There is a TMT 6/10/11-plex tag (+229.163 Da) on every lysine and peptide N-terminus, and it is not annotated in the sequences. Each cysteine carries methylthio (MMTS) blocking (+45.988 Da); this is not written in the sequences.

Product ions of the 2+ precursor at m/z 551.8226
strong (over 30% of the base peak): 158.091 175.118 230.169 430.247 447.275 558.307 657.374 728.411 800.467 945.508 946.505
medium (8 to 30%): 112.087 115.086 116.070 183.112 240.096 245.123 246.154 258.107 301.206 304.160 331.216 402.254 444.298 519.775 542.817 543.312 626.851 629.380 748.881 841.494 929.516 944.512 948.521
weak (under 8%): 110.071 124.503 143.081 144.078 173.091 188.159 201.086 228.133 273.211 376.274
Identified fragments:
y_1 +R: 175.118
b_1 +A: 301.206
b_2 +E: 430.247
b_3 +Q: 558.307
b_4 +V: 657.374
b_5 +A: 728.411
b_6 +L: 841.494
y_1-NH3: 158.091
y_2-NH3: 245.123
a_1: 273.211
a_2: 402.254
a_4: 629.380
prec-H2O(2+): 542.817
prec-NH3(2+): 543.312
Imm-R-NH3: 112.087
tag ion: 230.169
Peptide: AEQVALSR 0.99
Modifications: only the fixed ones
Mass error: -3.5 ppm
Intensity explained: 53%
Bonds covered: 7 of 7
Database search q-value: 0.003
Stretches of unproven order: none

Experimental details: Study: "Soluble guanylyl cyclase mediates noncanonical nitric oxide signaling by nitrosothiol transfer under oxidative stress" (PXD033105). The study covers Mus musculus and Rattus norvegicus. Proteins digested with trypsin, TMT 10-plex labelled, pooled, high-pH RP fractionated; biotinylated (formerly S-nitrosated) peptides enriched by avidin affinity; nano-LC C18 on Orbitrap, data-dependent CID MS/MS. Proteins were subjected to digestion with trypsin. The mass spectrometer used for acquisition was Q Exactive HF.